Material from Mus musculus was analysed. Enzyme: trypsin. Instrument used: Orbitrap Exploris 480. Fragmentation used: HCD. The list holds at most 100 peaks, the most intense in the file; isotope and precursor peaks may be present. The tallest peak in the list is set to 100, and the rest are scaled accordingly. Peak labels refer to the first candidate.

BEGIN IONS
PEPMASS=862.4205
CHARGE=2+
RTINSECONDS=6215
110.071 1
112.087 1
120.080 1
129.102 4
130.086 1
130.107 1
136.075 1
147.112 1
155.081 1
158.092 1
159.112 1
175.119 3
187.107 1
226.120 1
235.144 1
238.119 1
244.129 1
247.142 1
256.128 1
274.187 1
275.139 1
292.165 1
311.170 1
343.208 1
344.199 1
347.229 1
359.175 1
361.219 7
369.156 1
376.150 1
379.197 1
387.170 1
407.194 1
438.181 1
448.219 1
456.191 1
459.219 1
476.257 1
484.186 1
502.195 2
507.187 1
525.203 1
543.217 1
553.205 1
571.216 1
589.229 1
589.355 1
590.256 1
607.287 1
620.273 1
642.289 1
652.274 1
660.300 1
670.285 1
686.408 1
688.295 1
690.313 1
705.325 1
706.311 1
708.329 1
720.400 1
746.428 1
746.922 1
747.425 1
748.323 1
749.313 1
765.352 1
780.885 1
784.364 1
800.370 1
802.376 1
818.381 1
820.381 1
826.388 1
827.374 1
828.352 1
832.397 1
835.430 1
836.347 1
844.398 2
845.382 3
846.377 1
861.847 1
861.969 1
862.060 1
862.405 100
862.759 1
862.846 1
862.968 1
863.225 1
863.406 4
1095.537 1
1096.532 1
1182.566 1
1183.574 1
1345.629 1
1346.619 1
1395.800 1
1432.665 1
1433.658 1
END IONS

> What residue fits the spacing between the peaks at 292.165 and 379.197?
The difference is 87.032, which corresponds to serine (S), residue mass 87.032.

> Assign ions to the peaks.
129.102 → y1-H2O
1095.537 → y9
136.075 → imm Y
1432.665 → y12
292.165 → b2
1182.566 → y10
1433.658 → y12 13C
1096.532 → y9 13C
379.197 → b3
147.112 → y1
1345.629 → y11
1183.574 → y10 13C
720.400 → y6
130.086 → y1-NH3
347.229 → y3
708.329 → b6-H2O
780.885 → y13++
589.355 → y5
275.139 → b2-NH3
835.430 → y7
130.107 → y1-H2O 13C

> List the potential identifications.
  YKSYSPYDMLESIK, probability 0.90

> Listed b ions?
b2 and b3.